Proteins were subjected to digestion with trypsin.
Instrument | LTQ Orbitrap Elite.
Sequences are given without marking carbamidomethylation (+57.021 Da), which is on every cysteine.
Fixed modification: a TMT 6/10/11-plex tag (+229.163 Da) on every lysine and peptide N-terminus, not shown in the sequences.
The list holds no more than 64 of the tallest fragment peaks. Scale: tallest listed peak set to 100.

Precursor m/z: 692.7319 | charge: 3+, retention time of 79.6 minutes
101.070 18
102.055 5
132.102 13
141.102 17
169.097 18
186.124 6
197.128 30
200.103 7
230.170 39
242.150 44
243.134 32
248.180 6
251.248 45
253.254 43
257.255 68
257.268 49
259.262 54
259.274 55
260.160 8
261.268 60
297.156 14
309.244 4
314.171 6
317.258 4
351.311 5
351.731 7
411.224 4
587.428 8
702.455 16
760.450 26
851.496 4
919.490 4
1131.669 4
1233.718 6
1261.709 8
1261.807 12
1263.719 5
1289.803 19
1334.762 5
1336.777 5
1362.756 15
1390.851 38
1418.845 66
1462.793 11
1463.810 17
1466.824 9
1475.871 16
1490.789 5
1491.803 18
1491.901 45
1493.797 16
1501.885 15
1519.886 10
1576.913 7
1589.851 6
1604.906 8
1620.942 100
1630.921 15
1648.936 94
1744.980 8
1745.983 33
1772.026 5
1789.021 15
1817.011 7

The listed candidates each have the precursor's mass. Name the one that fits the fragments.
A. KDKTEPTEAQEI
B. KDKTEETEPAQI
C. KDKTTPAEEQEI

Choose B, KDKTEETEPAQI. Number of matched b and y ions: 5 for A, 12 for B and 5 for C.

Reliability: confident
Peak labels: 132.102 (y1), 260.160 (y2), 587.428 (b1), 702.455 (b2), 351.731 (b2^2+), 1289.803 (b5), 1418.845 (b6), 1519.886 (b7), 760.450 (b7^2+), 1648.936 (b8), 1745.983 (b9), 1817.011 (b10), 242.150 (y2-18), 243.134 (y2-17), 314.171 (y3-17), 411.224 (y4-17), 1501.885 (b7-18), 1630.921 (b8-18), 1261.807 (a5), 1390.851 (a6), 1491.901 (a7), 1620.942 (a8), 1789.021 (a10), 297.156 (internal PAQ), 101.070 (immonium Q), 102.055 (immonium E), 230.170 (whole tag)